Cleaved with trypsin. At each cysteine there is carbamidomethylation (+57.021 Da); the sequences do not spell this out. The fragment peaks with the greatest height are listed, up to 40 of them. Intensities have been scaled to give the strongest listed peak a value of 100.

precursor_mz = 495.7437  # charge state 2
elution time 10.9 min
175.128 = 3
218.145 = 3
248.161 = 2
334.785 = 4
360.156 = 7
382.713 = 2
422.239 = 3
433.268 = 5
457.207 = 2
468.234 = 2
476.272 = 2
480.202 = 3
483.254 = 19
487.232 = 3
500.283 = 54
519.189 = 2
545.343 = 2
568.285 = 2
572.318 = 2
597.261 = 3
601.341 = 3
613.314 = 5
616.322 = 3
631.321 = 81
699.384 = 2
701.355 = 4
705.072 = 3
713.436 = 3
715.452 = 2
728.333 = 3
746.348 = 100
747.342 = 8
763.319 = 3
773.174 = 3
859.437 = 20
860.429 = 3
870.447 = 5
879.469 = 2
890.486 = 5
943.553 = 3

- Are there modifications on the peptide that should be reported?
  None.

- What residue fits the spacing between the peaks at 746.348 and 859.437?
  They sit 113.089 apart, and that matches leucine or isoleucine (L/I) (residue mass 113.084).

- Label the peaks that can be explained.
  500.283 → y4
631.321 → y5 +M
746.348 → y6 +D
859.437 → y7 +I
360.156 → b3 +MID
483.254 → y4-NH3
613.314 → y5-H2O
728.333 → y6-H2O
487.232 → parent-NH3(2+)
457.207 → int IDMP

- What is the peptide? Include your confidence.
  MIDMPVER (very high, 99%)

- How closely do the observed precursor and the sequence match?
  Using the theoretical m/z of 495.7410, one obtains an error of +5.5 ppm.

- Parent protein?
  RNA-binding protein with serine-rich domain 1 (RNPS1, Q15287), residues 189 to 196.

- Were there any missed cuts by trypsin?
  There are none.